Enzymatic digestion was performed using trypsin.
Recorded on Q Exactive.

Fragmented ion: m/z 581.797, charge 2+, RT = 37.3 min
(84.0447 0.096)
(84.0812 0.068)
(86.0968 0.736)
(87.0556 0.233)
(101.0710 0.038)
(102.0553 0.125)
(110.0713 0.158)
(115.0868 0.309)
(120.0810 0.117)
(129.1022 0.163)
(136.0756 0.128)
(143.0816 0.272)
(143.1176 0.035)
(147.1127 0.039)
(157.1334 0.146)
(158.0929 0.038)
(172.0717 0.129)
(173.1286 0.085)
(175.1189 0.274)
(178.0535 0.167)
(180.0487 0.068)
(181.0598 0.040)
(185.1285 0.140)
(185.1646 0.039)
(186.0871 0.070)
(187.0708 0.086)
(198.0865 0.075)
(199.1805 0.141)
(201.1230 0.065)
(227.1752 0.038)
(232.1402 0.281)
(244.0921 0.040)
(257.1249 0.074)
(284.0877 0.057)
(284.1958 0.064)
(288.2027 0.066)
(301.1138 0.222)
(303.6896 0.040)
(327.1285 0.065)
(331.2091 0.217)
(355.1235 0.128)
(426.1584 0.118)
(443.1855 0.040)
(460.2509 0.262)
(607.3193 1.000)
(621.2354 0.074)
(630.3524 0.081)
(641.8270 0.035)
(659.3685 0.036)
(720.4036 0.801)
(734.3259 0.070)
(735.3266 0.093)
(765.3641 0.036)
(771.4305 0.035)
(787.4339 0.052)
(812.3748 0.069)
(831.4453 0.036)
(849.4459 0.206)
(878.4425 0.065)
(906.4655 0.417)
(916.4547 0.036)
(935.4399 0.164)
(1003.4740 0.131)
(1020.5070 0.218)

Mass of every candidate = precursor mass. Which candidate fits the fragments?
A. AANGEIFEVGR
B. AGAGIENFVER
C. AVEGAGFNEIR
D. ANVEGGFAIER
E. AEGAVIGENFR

It is A, AANGEIFEVGR. b and y ions with a match: 12 for A, 3 for B, 2 for C, 3 for D and 1 for E.

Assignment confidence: 0.99
Fragment annotation: E-H2O immonium at 84.0447, L/I immonium at 86.0968, N immonium at 87.0556, E immonium at 102.0553, a(2) at 115.0868, F immonium at 120.0810, b(2) at 143.0816, y(1)-NH3 at 158.0929, internal NG at 172.0717, y(1) at 175.1189, internal AN at 186.0871, internal GE at 187.0708, y(2) at 232.1402, b(3) at 257.1249, internal NGE at 301.1138, y(3) at 331.2091, b(5)-NH3 at 426.1584, b(5) at 443.1855, y(4) at 460.2509, y(5) at 607.3193, y(6) at 720.4036, y(7) at 849.4459, y(8) at 906.4655, y(9) at 1020.5070